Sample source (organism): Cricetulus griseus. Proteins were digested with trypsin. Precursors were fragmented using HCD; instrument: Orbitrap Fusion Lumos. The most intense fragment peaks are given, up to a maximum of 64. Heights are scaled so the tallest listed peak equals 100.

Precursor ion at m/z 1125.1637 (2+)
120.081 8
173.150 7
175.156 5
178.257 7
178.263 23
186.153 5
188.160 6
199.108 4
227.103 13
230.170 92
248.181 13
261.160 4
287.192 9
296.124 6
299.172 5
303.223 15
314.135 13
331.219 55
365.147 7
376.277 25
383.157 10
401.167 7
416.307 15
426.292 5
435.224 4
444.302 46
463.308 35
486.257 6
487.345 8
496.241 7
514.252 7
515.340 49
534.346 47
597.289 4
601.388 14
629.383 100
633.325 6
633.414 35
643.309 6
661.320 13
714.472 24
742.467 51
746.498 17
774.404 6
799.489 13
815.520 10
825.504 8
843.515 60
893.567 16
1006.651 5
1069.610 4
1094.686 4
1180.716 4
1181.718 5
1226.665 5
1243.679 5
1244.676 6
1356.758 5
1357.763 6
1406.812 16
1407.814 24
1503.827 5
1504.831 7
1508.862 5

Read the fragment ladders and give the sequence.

From precursor m/z 1125.1637 and charge 2+, the neutral mass comes to 2248.313 Da.

y ladder as read from the C-terminus, with water plus a proton (19.018) as the base:
y1 376.277: +357.259 = K(+229.16)
y2 463.308: +87.031 = S
y3 534.346: +71.038 = A
y4 633.414: +99.068 = V
y5 746.498: +113.084 = L/I
y6 893.567: +147.069 = F
y7 1006.651: +113.084 = L/I
y9 1180.716: +174.065 = tentatively S + S
y11 1406.812: +226.096 = a gap consistent with E + P
MH+ exceeds the last y ion by 842.51, corresponding to a stretch of undetermined residues

The b-ion series, read from the N-terminus, with a start of 1.007 (one proton):
b1 331.219: +330.212 = T with the terminal +229.16
b2 444.302: +113.083 = L/I
b3 515.340: +71.038 = A
b4 629.383: +114.043 = N
b5 742.467: +113.084 = L/I
b6 843.515: +101.048 = T
b8 1069.610: +226.095 = a gap consistent with E + P
b10 1243.679: +174.069 = tentatively S + S
b11 1356.758: +113.079 = L/I
b12 1503.827: +147.069 = F

Together the steps give (tmt)-TLANLT[226.095][174.069]LFLVASK(tmt), with each open stretch written as its mass. Any L could be I.

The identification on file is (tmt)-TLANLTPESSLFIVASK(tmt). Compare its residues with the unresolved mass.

- PE: calculated 226.095, observed 226.095
- SS: calculated 174.064, observed 174.069
Total: 2248.308 Da calculated, 2248.313 Da from the precursor.

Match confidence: 0.99
Marked peaks:
629.383 b4+
230.170 intact tag
843.515 b6+
331.219 b1+
742.467 b5+
515.340 b3+
534.346 y3+
444.302 b2+
633.414 y4+
463.308 y2+
376.277 y1+
1407.814 y11+ isotope
714.472 a5+
746.498 y5+
1406.812 y11+
893.567 y6+
416.307 a2+
303.223 a1+
601.388 a4+
227.103 int. PE
661.320 int. PESSLF
314.135 int. PES
815.520 a6+
825.504 b6-H2O+
120.081 F immonium
487.345 a3+
1504.831 b12+ isotope
401.167 int. PESS
514.252 int. PESSL
1244.676 b10+ isotope
1357.763 b11+ isotope
296.124 int. PES-H2O
426.292 b2-H2O+
1006.651 y7+
1356.758 b11+
1243.679 b10+
1503.827 b12+
1181.718 y9+ isotope
299.172 int. LAN
1180.716 y9+
199.108 int. TP
261.160 int. LF
1069.610 b8+
435.224 int. SSLF